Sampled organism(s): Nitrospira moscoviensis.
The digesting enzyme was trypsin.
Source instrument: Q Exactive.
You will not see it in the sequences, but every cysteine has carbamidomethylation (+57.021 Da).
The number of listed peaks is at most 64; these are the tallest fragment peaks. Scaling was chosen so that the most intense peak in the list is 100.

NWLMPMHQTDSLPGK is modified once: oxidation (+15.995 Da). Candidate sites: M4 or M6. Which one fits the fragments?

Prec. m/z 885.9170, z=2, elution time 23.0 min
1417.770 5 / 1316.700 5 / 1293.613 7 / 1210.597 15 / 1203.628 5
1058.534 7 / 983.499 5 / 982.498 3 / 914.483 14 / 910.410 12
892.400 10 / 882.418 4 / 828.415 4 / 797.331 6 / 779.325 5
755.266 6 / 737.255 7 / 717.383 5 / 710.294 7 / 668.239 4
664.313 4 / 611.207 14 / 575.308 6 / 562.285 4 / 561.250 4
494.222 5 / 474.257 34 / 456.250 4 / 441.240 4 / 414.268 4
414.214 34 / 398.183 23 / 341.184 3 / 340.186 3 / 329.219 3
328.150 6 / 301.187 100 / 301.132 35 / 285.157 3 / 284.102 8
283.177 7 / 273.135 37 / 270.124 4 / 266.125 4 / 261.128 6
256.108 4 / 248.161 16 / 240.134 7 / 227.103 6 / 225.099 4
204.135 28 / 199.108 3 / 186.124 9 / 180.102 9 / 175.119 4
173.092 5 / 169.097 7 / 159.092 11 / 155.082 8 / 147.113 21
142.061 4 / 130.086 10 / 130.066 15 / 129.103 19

With the modification at M4, the peptide reads NWLM[+15.9949]PMHQTDSLPGK. It is M4, and not M6, that fits b4 at 561.250 and y11 at 1210.597.

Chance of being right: 90%
Identified fragments: 301.187: y3 | 273.135: a2 | 301.132: b2 | 414.214: b3 | 204.135: y2 | 147.113: y1 | 129.103: y1-H2O | 1210.597: y11 | 159.092: immonium W | 130.086: y1-NH3 | 186.124: y2-H2O | 155.082: internal PG | 284.102: b2-NH3 | 710.294: internal PMHQTD | 283.177: y3-H2O | 261.128: internal LM[+15.9949] | 717.383: y7 | 494.222: internal PMHQ | 266.125: internal HQ | 828.415: y8-NH3 | 414.268: y4 | 561.250: b4 | 982.498: y9